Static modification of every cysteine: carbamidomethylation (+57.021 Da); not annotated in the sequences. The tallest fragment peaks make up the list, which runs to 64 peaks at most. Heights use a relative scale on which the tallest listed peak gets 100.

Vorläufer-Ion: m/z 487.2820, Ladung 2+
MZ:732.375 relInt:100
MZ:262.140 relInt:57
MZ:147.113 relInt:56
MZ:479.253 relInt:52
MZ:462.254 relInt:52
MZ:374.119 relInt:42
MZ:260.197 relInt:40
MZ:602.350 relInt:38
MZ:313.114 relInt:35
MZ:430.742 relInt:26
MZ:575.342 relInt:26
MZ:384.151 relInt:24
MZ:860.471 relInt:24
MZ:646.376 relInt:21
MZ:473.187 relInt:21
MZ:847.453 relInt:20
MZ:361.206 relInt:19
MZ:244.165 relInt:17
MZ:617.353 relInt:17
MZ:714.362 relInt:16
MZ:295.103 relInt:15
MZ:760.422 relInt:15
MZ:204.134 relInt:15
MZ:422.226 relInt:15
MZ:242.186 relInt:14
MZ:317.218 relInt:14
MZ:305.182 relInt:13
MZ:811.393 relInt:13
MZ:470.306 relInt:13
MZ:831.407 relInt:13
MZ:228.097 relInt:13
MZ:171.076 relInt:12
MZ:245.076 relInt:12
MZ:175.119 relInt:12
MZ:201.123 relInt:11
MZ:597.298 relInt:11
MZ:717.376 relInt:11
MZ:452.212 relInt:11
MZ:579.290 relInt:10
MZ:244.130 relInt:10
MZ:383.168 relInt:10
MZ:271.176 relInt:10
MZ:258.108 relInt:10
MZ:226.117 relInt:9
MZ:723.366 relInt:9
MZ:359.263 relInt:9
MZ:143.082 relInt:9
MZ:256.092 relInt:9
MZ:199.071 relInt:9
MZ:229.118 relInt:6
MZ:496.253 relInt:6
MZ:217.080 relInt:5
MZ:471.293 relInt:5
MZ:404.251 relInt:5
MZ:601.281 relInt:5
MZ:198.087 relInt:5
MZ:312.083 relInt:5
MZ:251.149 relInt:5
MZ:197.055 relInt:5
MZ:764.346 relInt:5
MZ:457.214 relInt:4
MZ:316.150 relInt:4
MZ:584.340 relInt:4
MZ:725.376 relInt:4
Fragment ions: 147.113: y1 +K | 260.197: y2 +I | 359.263: y3 +V | 617.353: y5 +EE | 732.375: y6 +D | 860.471: y7 +K | 430.742: y7^2+ | 242.186: b2 +LK | 714.362: b6 | 422.226: y7-17^2+ | 374.119: DEE internal | 473.187: DEEV internal
Call: LKDEEVIK, probability 0.70; else LKDEEVLK, probability 0.25
I/L variants: identical fragment masses.

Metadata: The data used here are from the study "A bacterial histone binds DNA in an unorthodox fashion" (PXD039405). Experimental condition: organism: Bdellovibrio bacteriovorus; material: cells; extract: whole cell extract; method: Q Exactive, HCD, 120 min gradient. The peptides come from proteins digested with trypsin. The method of fragmentation was HCD.